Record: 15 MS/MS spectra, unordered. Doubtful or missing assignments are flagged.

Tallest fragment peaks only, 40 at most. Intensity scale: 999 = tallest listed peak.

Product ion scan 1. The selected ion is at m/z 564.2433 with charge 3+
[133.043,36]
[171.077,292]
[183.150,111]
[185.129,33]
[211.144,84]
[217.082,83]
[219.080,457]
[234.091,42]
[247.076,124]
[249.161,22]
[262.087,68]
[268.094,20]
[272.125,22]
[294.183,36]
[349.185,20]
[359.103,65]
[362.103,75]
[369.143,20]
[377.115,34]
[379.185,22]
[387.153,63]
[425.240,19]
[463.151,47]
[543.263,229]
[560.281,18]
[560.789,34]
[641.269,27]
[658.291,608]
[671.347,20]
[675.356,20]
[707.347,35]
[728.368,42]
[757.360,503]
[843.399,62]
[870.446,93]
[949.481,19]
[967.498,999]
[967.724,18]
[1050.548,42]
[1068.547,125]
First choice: DMDTC[Carbamidomethyl]TPIVN[Deamidated]GHSSR [99%]
Ion assignments:
| m/z | ion |
|---|---|
| 133.04 | Imm-C(cam) |
| 183.15 | internal-PI-CO |
| 211.14 | internal-PI |
| 217.08 | internal-DT |
| 219.08 | a2 |
| 234.09 | internal-TC[Carbamidomethyl]-CO |
| 247.08 | b2 |
| 262.09 | internal-TC[Carbamidomethyl] |
| 272.13 | internal-VN[Deamidated]G |
| 349.19 | y3 |
| 359.10 | internal-DTC[Carbamidomethyl]-H2O |
| 362.10 | b3 |
| 377.12 | internal-DTC[Carbamidomethyl] |
| 379.19 | y7(2+) |
| 425.24 | internal-PIVN[Deamidated] |
| 463.15 | b4 |
| 543.26 | y5 |
| 641.27 | y6-NH3 |
| 658.29 | y6 |
| 757.36 | y7 |
| 870.45 | y8 |
| 949.48 | y9-H2O |
| 967.50 | y9 |
| 1068.55 | y10 |

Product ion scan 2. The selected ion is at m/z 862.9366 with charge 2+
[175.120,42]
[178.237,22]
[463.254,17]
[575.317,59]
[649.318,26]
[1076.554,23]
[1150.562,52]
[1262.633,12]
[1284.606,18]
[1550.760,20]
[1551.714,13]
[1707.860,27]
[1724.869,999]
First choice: VLLDADSLSVDSALER with a sodium ion in place of a proton (+21.982 Da); the site is not settled [40%]
Ion assignments:
| m/z | ion |
|---|---|
| 175.12 | y1 |
| 463.25 | b4 |
| 575.32 | y5 |
| 649.32 | b6 |
| 1076.55 | y10 |
| 1150.56 | b11 |
| 1262.63 | y12 |
| 1550.76 | b15 |
| 1724.87 | prec |

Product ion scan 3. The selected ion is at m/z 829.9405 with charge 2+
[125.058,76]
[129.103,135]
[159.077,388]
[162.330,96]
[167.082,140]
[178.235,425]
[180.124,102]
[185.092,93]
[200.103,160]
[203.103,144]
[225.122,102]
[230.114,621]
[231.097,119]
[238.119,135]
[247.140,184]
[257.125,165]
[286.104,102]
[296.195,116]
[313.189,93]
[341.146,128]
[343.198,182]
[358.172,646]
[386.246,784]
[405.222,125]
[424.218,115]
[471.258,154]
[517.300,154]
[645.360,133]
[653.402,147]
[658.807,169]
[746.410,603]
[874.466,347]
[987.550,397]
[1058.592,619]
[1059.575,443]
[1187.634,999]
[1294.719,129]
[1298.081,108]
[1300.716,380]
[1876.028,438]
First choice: TGAQLEALQTQIEQK picked at isotope +1 [99%]
Ion assignments:
| m/z | ion |
|---|---|
| 129.10 | y1-H2O |
| 159.08 | b2 |
| 200.10 | internal-AQ |
| 230.11 | b3 |
| 257.13 | internal-GAQ |
| 313.19 | internal-AQL |
| 341.15 | b4-NH3 |
| 343.20 | internal-LQT |
| 358.17 | b4 |
| 471.26 | b5 |
| 517.30 | y4 |
| 645.36 | y5 |
| 746.41 | y6 |
| 874.47 | y7 |
| 987.55 | y8 |
| 1058.59 | y9 |
| 1187.63 | y10 |
| 1300.72 | y11 |

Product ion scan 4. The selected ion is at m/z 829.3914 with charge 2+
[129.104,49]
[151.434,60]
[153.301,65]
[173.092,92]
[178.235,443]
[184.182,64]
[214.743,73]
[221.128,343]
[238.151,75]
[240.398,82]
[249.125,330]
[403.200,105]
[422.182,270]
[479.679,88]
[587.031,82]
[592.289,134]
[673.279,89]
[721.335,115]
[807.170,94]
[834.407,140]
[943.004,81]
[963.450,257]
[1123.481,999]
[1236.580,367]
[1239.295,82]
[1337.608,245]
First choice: TFATLC[Carbamidomethyl]ELEAVSC[Carbamidomethyl]R picked at isotope +1 [99%]
Ion assignments:
| m/z | ion |
|---|---|
| 173.09 | internal-AT |
| 221.13 | a2 |
| 249.13 | b2 |
| 403.20 | b4-H2O |
| 422.18 | y3 |
| 592.29 | y5 |
| 721.34 | y6 |
| 834.41 | y7 |
| 963.45 | y8 |
| 1123.48 | y9 |
| 1236.58 | y10 |
| 1337.61 | y11 |

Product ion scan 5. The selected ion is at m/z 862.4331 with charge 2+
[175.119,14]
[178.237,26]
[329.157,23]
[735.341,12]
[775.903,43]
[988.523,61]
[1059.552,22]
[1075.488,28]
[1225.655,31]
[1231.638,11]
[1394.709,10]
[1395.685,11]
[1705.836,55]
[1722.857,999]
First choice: GDRYTAAPNEIFVNR picked at isotope +1 [99%]
Ion assignments:
| m/z | ion |
|---|---|
| 175.12 | y1 |
| 329.16 | b3 |
| 735.34 | b7 |
| 775.90 | y13(2+) |
| 988.52 | y8 |
| 1059.55 | y9 |
| 1075.49 | b10 |
| 1231.64 | y11 |
| 1394.71 | y12 |
| 1722.86 | prec |

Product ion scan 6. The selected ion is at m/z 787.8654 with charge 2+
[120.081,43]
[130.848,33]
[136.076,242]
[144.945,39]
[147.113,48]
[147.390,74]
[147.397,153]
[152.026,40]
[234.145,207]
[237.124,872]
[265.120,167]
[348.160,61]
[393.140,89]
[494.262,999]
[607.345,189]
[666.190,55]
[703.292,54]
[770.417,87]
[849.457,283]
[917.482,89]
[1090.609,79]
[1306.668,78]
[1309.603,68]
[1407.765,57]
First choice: TYNDYFYLPYSK picked at isotope +1 [99%]
Ion assignments:
| m/z | ion |
|---|---|
| 120.08 | Imm-F |
| 136.08 | Imm-Y |
| 147.11 | y1 |
| 234.15 | y2 |
| 237.12 | a2 |
| 265.12 | b2 |
| 393.14 | internal-YND |
| 494.26 | y4 |
| 607.35 | y5 |
| 770.42 | y6 |
| 917.48 | y7 |
| 1309.60 | y10 |

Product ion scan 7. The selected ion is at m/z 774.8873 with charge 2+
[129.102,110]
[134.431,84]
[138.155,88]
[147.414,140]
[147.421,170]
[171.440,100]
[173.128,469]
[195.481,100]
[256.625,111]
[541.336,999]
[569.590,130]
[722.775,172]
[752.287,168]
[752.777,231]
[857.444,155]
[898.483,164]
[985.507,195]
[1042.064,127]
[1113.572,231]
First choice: TVSM[Oxidation]GASLDEPPSLK picked at isotope +1 [90%]
Ion assignments:
| m/z | ion |
|---|---|
| 129.10 | y1-H2O |
| 173.13 | a2 |
| 541.34 | y5 |
| 898.48 | y8 |
| 985.51 | y9 |
| 1113.57 | y11 |

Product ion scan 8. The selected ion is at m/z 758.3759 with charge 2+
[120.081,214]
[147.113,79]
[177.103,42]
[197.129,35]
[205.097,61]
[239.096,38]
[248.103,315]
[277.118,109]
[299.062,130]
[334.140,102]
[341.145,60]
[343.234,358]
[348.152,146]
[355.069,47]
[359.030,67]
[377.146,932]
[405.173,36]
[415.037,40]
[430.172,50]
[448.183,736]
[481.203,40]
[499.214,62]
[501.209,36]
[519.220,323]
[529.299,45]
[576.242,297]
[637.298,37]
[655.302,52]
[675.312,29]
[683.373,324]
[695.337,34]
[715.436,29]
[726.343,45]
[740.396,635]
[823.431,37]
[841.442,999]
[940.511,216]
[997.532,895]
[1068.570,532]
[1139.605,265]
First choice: [Carbamyl]-GFEAAGVTGPGGEPVK [85%]
Ion assignments:
| m/z | ion |
|---|---|
| 120.08 | Imm-F |
| 147.11 | y1 |
| 197.13 | internal-PV |
| 248.10 | b2 |
| 277.12 | internal-FE |
| 341.15 | internal-PGGE |
| 343.23 | y3 |
| 377.15 | b3 |
| 430.17 | b4-H2O |
| 448.18 | b4 |
| 501.21 | b5-H2O |
| 519.22 | b5 |
| 529.30 | y5 |
| 576.24 | b6 |
| 675.31 | b7 |
| 683.37 | y7 |
| 740.40 | y8 |
| 823.43 | y9-H2O |
| 841.44 | y9 |
| 940.51 | y10 |
| 997.53 | y11 |
| 1068.57 | y12 |
| 1139.61 | y13 |

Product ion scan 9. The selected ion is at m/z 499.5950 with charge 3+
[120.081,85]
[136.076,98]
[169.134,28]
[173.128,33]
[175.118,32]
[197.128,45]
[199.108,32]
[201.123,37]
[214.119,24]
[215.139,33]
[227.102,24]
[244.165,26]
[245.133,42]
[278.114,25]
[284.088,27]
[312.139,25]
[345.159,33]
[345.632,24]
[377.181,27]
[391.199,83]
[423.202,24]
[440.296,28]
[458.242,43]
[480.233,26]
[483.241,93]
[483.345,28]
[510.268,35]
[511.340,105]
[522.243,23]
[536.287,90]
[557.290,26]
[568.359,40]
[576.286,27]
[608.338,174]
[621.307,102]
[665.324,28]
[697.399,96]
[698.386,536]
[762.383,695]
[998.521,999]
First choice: LMVNYIPELM[Oxidation]TR picked at isotope +1 [99%]
Ion assignments:
| m/z | ion |
|---|---|
| 136.08 | Imm-Y |
| 175.12 | y1 |
| 245.13 | b2 |
| 345.16 | internal-MVN |
| 377.18 | internal-VNY |
| 391.20 | internal-NYI |
| 423.20 | y3 |
| 458.24 | b4 |
| 536.29 | y4 |
| 621.31 | b5 |
| 665.32 | y5 |
| 698.39 | y6-CH4SO |
| 762.38 | y6 |

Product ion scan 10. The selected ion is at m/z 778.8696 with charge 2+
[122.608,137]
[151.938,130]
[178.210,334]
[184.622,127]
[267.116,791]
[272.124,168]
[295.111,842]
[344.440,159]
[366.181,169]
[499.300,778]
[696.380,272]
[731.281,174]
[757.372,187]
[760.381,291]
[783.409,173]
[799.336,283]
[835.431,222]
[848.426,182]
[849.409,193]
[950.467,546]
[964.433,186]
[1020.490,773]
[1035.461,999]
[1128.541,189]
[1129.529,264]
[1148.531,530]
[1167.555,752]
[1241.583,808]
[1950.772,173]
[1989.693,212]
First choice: MYILADNDASSEVK picked at isotope +1 [90%]
Ion assignments:
| m/z | ion |
|---|---|
| 267.12 | a2 |
| 295.11 | b2 |
| 849.41 | y8 |
| 964.43 | y9 |
| 1035.46 | y10 |
| 1148.53 | y11 |

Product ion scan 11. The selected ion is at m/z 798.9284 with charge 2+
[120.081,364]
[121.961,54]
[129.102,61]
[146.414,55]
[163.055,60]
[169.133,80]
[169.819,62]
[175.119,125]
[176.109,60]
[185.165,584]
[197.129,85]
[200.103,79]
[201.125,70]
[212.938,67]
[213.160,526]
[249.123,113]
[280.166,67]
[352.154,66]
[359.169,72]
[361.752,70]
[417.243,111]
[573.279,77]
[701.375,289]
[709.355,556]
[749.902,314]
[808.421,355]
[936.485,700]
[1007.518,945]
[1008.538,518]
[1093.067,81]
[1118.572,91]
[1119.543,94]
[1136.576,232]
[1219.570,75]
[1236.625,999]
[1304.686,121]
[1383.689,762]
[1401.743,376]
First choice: VLFTQAQVYELER picked at isotope +1 [99%]
Ion assignments:
| m/z | ion |
|---|---|
| 120.08 | Imm-F |
| 175.12 | y1 |
| 185.17 | a2 |
| 200.10 | internal-QA |
| 213.16 | b2 |
| 249.12 | internal-FT |
| 417.24 | y3 |
| 709.36 | y5 |
| 808.42 | y6 |
| 936.49 | y7 |
| 1007.52 | y8 |
| 1236.63 | y10 |
| 1383.69 | y11 |

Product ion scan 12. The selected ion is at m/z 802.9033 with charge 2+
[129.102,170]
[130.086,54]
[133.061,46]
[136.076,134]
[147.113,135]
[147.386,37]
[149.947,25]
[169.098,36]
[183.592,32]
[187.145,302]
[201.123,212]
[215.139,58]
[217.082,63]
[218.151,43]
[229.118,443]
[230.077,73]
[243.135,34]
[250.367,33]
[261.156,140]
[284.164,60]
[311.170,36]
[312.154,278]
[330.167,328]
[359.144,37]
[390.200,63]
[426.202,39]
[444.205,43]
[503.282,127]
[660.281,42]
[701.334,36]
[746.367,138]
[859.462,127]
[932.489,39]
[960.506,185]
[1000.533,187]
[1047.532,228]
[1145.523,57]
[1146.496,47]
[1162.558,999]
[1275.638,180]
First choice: IDTLN[Deamidated]STLNELENK [99%]
Ion assignments:
| m/z | ion |
|---|---|
| 129.10 | y1-H2O |
| 130.09 | y1-NH3 |
| 147.11 | y1 |
| 187.15 | internal-TL-CO |
| 201.12 | a2 |
| 215.14 | internal-TL |
| 217.08 | internal-DT |
| 229.12 | b2 |
| 243.14 | internal-EL |
| 261.16 | y2 |
| 312.15 | b3-H2O |
| 330.17 | b3 |
| 390.20 | y3 |
| 503.28 | y4 |
| 746.37 | b7 |
| 859.46 | y7 |
| 960.51 | y8 |
| 1047.53 | y9 |
| 1145.52 | y10-NH3 |
| 1162.56 | y10 |
| 1275.64 | y11 |

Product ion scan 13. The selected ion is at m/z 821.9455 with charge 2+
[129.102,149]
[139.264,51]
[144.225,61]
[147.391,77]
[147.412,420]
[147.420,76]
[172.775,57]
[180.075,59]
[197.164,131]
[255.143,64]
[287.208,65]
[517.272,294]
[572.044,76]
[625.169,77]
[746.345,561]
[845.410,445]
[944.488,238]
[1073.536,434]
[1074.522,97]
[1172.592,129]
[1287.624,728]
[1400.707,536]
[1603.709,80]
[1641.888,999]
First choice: KIIDVEVVGGDSAPSR picked at isotope +1 [99%]
Ion assignments:
| m/z | ion |
|---|---|
| 517.27 | y5 |
| 746.35 | y8 |
| 845.41 | y9 |
| 944.49 | y10 |
| 1073.54 | y11 |
| 1172.59 | y12 |
| 1287.62 | y13 |
| 1400.71 | y14 |
| 1641.89 | prec |

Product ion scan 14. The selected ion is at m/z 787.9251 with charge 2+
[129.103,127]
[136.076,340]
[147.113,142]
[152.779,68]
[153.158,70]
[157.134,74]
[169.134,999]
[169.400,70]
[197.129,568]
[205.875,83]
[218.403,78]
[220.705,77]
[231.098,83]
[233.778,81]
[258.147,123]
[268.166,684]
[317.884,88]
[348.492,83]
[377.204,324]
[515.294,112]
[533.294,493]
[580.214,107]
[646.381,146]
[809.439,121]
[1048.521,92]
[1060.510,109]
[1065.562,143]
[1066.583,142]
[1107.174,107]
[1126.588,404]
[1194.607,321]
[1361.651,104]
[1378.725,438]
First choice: PVALEQQYIGVTEK [99%]
Ion assignments:
| m/z | ion |
|---|---|
| 129.10 | y1-H2O |
| 136.08 | Imm-Y |
| 147.11 | y1 |
| 169.13 | a2 |
| 197.13 | b2 |
| 231.10 | internal-TE |
| 258.15 | y2-H2O |
| 268.17 | b3 |
| 377.20 | y3 |
| 533.29 | y5 |
| 646.38 | y6 |
| 809.44 | y7 |
| 1065.56 | y9 |
| 1194.61 | y10 |
| 1378.73 | y12 |

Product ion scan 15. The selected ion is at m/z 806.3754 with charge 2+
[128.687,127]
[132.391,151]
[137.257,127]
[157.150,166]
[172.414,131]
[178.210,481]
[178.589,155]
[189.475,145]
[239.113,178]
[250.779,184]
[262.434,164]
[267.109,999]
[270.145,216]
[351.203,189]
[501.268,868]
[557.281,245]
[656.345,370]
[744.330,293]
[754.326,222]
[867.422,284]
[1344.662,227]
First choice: HESQYVLSGDYNAK picked at isotope +1 [60%]
Ion assignments:
| m/z | ion |
|---|---|
| 239.11 | a2 |
| 267.11 | b2 |
| 744.33 | b6 |
| 754.33 | y7 |
| 867.42 | y8 |
| 1344.66 | y12 |

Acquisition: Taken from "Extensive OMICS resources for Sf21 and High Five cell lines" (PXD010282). Species in the dataset: Spodoptera frugiperda and Trichoplusia ni. Protease for the digest: trypsin. Multiply charged fragments may be listed at their singly charged m/z, since the data were charge-deconvoluted.